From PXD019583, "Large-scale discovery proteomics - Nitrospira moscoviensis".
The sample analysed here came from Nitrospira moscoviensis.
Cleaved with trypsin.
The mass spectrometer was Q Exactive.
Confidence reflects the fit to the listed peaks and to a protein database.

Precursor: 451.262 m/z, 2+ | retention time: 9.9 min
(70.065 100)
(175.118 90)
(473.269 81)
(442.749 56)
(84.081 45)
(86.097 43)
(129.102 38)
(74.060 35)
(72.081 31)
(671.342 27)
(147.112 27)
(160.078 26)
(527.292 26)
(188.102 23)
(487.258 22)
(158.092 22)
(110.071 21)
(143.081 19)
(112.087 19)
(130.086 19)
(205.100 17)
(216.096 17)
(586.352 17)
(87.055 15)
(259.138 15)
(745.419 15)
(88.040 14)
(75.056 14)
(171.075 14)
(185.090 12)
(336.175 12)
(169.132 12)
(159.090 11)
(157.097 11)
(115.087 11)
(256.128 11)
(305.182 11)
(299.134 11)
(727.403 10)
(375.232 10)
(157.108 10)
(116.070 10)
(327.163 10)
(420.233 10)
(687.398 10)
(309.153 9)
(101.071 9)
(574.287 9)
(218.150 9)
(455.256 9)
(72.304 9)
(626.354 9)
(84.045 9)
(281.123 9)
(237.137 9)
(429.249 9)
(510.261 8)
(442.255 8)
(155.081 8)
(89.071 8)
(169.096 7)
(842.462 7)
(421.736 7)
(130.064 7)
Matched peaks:
immonium V	72.081
immonium T	74.060
immonium E-H2O	84.045
immonium L/I	86.097
immonium R-NH3	112.087
y1-H2O	157.108
y1-NH3	158.092
y1	175.118
y2-NH3	259.138
y3	375.232
parent-H2O²⁺	442.255
parent-NH3²⁺	442.749
y4-NH3	487.258
b5-NH3	510.261
b5	527.292
b6	626.354
b7	727.403
y7	745.419
Putative peptide: RGALEVTR
P(correct): 0.98
Elemental formula: C37H68N14O12
Calculated mass: 900.5141 Da
Bond coverage: 4 of 7
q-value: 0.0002
Protein: CRISPR-associated protein Cas7/Cst2/DevR (devR, A0A0K2GBH8)
Measured neutral mass: 900.509 Da
Stretches of unproven order: G2-E5
Probable co-eluting peptide: NTTIPASAK, charge 2, m/z 451.75; its peaks: y1 147.112, b2 216.096, y2 218.150, y3 305.182, y5 473.269, y6 586.352, y7 687.398